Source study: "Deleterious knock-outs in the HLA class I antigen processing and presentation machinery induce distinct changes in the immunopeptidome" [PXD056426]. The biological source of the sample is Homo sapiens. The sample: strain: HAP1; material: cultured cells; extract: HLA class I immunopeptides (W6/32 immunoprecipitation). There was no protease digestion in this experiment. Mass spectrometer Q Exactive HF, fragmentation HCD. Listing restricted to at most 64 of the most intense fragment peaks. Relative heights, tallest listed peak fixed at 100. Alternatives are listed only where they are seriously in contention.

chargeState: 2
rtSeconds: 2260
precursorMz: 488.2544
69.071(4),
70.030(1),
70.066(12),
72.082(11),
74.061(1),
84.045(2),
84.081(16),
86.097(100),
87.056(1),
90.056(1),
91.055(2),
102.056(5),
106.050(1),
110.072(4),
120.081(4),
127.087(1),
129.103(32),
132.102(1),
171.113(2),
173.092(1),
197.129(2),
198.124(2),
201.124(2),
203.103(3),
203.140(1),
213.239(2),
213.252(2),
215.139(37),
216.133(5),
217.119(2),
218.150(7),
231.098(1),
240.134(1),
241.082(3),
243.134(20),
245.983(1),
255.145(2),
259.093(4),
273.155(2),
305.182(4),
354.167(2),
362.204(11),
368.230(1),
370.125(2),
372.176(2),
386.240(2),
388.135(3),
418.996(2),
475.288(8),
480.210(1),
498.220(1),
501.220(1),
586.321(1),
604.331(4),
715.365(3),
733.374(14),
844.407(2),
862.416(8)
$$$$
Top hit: IEEELGSKA - confident
Mods: none
Molecular formula: C41H70N10O17
Monoisotopic mass: 974.4920 Da
Error: +2.3 ppm
Share of listed intensity explained: 75%
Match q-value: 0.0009
Source protein: Alpha-enolase (ENO1, P06733)
Protein's organism: Homo sapiens
Assigned peaks:
84.045  imm. E-H2O
84.081  imm. K-NH3
86.097  imm. L/I
90.056  y1
102.056  imm. E
171.113  int LG
173.092  y4-NH3^2+
198.124  int SK-H2O
201.124  y2-NH3
215.139  a2
216.133  int SK
218.150  y2
231.098  int EE-CO
241.082  int EE-H2O
243.134  b2
255.145  int GSK-H2O
259.093  int EE
273.155  int GSK
305.182  y3
354.167  b3-H2O
362.204  y4
370.125  int EEE-H2O
372.176  b3
386.240  int LGSK
388.135  int EEE
475.288  y5
501.220  b4
586.321  y6-H2O
604.331  y6
715.365  y7-H2O
733.374  y7
844.407  y8-H2O
862.416  y8